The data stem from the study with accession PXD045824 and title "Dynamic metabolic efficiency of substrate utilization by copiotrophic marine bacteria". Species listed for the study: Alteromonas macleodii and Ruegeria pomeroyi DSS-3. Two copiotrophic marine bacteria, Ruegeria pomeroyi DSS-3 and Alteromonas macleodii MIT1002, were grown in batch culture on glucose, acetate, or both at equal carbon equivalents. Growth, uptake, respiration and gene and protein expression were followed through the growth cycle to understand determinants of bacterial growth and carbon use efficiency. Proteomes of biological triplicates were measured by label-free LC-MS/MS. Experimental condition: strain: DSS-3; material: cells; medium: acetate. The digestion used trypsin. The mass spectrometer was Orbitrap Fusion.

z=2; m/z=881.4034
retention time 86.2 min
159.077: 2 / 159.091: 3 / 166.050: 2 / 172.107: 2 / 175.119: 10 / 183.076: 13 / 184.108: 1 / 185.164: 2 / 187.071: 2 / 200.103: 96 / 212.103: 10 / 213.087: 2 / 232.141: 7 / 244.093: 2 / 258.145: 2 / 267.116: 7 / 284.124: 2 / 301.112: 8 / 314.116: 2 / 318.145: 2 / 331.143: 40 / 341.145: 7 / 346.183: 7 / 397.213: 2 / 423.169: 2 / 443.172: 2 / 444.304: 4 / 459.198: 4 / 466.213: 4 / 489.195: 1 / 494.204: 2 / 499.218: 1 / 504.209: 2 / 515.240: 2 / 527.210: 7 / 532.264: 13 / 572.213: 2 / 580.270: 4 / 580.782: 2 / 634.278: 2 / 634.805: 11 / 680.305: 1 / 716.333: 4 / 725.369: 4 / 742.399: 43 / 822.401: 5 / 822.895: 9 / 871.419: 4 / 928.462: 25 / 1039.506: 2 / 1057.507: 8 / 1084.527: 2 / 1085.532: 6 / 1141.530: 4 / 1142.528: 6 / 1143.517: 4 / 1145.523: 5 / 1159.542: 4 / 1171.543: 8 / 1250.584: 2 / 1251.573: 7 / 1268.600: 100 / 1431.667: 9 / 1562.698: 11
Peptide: AQMYPNEGEPIWNGR
Estimated confidence: 0.99
Alternative assignments: none found
Formula: C77H112N22O24S; Monoisotopic mass: 1760.7941 Da; Taxon: Ruegeria pomeroyi; Observed mass: 1760.792 Da
What each peak is:
- y1, 175.12
- y2, 232.14
- y3, 346.18
- y4, 532.26
- y6, 742.40
- y8, 928.46
- y9, 1057.51
- y10, 1171.54
- y11, 1268.60
- y11(2+), 634.81
- y12, 1431.67
- y12(2+), 716.33
- y13, 1562.70
- b2, 200.10
- b3, 331.14
- b4, 494.20
- y4-17, 515.24
- y6-17, 725.37
- y9-18, 1039.51
- y11-18, 1250.58
- y11-17, 1251.57
- b2-17, 183.08
- b3-17, 314.12
- a2, 172.11
- a4, 466.21
- internal-EG-28, 159.08
- internal-PN-28, 184.11
- internal-EG, 187.07
- internal-PN, 212.10
- internal-NE, 244.09
- internal-GEP, 284.12
- internal-NEG, 301.11
- internal-PNE, 341.15
- internal-QMY, 423.17
- internal-YPNE, 504.21
- internal-PNEGE, 527.21
- immonium W, 159.09